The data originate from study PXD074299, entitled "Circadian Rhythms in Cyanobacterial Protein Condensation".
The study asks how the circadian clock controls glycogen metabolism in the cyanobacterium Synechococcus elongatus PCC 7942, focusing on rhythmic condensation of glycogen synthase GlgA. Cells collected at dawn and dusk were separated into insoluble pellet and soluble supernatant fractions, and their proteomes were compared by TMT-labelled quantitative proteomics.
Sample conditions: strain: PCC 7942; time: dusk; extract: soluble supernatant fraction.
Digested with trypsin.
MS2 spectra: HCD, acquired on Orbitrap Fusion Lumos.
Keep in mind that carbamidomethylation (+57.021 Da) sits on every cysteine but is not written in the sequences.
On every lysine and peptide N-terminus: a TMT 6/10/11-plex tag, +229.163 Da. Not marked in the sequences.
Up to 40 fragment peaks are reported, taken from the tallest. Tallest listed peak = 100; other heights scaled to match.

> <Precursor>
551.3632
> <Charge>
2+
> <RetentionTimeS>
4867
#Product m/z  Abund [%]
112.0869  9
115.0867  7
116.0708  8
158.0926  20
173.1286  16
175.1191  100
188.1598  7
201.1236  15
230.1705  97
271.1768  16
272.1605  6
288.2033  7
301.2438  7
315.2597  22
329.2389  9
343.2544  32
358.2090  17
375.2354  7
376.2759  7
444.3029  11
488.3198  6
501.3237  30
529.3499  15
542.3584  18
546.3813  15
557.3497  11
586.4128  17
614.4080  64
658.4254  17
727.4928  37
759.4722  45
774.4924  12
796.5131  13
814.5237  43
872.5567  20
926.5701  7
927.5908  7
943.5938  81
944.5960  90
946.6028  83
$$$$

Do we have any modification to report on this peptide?
Negative.

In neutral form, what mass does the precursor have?
1100.712 Da, calculated as (m/z − 1.00728) × 2.

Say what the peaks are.
y1 = 175.1191 | y2 = 288.2033 | y3 = 375.2354 | y4 = 488.3198 | y6 = 658.4254 | y7 = 759.4722 | b1 = 343.2544 | b2 = 444.3029 | b3 = 501.3237 | b4 = 614.4080 | b5 = 727.4928 | b6 = 814.5237 | y1-NH3 = 158.0926 | y2-NH3 = 271.1768 | y3-NH3 = 358.2090 | b6-H2O = 796.5131 | a1 = 315.2597 | a4 = 586.4128 | parent-H2O++ = 542.3584 | internal LS-CO = 173.1286 | internal LS = 201.1236 | internal TGI = 272.1605 | R-NH3 immonium = 112.0869 | cleaved tag = 230.1705

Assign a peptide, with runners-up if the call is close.
LTGILSLR
Reliability: almost certain
Not ruled out: none